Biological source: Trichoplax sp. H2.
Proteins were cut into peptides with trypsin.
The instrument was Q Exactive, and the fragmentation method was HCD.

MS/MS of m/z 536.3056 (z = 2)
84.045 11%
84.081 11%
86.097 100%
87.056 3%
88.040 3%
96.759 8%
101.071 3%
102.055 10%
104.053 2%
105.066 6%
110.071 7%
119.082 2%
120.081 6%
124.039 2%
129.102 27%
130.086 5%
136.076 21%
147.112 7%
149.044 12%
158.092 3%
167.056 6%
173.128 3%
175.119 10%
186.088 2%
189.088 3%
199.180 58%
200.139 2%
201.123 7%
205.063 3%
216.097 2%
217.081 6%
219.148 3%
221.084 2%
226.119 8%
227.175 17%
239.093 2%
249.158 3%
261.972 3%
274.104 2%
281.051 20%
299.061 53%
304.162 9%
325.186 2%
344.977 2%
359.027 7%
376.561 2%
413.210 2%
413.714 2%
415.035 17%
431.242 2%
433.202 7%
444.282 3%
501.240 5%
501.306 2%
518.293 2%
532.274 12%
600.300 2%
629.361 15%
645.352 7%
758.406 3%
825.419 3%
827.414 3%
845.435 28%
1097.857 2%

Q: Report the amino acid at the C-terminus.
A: Lysine, written K.

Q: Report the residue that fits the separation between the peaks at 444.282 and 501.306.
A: Delta = 57.024; match: glycine (G) (residue mass 57.021).

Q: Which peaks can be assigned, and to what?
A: {"y(1)": 147.112, "y(4)": 444.282, "y(5)": 501.306, "y(7)": 629.361, "y(8)": 758.406, "y(9)": 845.435, "b(2)": 227.175, "y(1)-H2O": 129.102, "y(1)-NH3": 130.086, "a(2)": 199.180, "int. LS-CO": 173.128, "int. GAG": 186.088, "int. SE-CO": 189.088, "int. LS": 201.123, "int. SE": 217.081, "int. AGP": 226.119, "int. SEG": 274.104, "Imm-E-H2O": 84.045, "Imm-K-NH3": 84.081, "Imm-L/I": 86.097, "Imm-E": 102.055}

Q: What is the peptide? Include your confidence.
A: LLSEGAGPSIK [0.99]